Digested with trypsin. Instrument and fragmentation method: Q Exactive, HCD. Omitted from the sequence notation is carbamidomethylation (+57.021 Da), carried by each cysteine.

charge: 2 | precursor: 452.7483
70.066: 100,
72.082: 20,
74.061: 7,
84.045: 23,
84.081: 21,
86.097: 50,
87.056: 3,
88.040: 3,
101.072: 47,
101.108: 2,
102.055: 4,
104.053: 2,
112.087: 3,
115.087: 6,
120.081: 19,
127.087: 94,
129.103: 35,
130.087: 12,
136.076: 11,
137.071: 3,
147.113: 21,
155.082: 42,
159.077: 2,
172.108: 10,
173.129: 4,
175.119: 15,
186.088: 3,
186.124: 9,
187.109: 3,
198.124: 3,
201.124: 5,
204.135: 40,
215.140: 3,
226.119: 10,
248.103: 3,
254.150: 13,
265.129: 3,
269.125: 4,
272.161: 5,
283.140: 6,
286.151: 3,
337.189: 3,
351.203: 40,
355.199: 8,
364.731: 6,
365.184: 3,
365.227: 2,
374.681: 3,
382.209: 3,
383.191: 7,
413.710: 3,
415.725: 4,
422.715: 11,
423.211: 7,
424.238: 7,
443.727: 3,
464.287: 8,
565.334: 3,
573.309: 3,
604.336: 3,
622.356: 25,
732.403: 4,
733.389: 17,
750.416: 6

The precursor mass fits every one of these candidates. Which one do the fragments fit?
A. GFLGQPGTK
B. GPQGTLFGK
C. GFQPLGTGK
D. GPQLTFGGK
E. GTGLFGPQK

GPQGTLFGK (B).

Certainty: 99%
Fragment matches: immonium P = 70.07, a2 = 127.09, immonium L/I = 86.10, immonium Q = 101.07, b2 = 155.08, y3 = 351.20, y2 = 204.14, y1-H2O = 129.10, y6 = 622.36, immonium Q-NH3 = 84.05, y1 = 147.11, immonium K-NH3 = 84.08, immonium F = 120.08, y7-NH3 = 733.39, int. GTL-H2O = 254.15, y1-NH3 = 130.09, int. PQ = 226.12, y2-H2O = 186.12, y4 = 464.29, y8++ = 424.24, immonium T = 74.06, y7 = 750.42, b3 = 283.14, int. GTL = 272.16, y7-H2O = 732.40, y8-NH3++ = 415.73, y5 = 565.33, b3-H2O = 265.13, int. QG = 186.09, int. PQ-CO = 198.12, int. TL = 215.14, y2-NH3 = 187.11, b2-H2O = 137.07, immonium K = 101.11, int. GT = 159.08